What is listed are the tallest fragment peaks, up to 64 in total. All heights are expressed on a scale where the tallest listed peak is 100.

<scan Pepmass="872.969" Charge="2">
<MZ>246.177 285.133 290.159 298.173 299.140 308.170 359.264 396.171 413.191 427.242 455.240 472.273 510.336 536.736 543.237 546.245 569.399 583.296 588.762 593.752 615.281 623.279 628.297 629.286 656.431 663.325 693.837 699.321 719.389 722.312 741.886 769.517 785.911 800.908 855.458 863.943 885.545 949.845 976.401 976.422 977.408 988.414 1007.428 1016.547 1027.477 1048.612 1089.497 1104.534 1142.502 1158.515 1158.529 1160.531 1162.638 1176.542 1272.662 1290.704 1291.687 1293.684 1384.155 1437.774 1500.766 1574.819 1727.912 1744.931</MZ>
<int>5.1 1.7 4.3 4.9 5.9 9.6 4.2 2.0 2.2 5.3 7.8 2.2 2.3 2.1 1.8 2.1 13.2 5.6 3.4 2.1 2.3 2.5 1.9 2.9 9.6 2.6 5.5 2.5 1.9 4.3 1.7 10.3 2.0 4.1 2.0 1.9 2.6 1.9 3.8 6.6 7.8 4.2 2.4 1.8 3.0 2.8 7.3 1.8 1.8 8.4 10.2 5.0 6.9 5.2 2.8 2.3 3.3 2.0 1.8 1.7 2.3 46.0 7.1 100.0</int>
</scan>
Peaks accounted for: 246.177 is y2 | 285.133 is HF internal | 290.159 is b3-H2O | 308.170 is b3 | 359.264 is y3 | 413.191 is HFQ internal | 427.242 is a4 | 455.240 is b4 | 536.736 is b9-NH3^2 | 569.399 is y5 | 583.296 is b5 | 588.762 is b10^2 | 628.297 is b11-H2O^2 | 656.431 is y6 | 693.837 is b12^2 | 719.389 is y12^2 | 769.517 is y7 | 976.422 is b8 | 1089.497 is b9 | 1158.515 is b10-H2O | 1162.638 is y10 | 1176.542 is b10 | 1272.662 is y11-H2O | 1290.704 is y11 | 1437.774 is y12 | 1574.819 is y13 | 1744.931 is p
Ranking: {"GIHFQDYDISPLLVK": "almost certain, 99%"}
Molecular formula: C82H125N19O23; Calculated monoisotopic mass: 1743.9196 Da; Intensity explained: 71%; Bonds covered: 9 of 14; Source protein: 15-hydroxyprostaglandin dehydrogenase [NAD(+)] (Hpgd, Q8VCC1); Protein positions: 250-264; Protein's organism: Mus musculus; Measured neutral mass: 1743.923 Da

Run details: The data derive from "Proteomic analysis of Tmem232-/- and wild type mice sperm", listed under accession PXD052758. This one is from Mus musculus. The sample: material: sperm from caudal epididymis; time: 8 weeks old; multiplexed genotypes: Tmem232 knockout and wild type. Peptides were produced with trypsin as the protease. Instrument used: timsTOF Pro. The peak lists were processed by MaxQuant, which moves fragments of known charge to their 1+ m/z.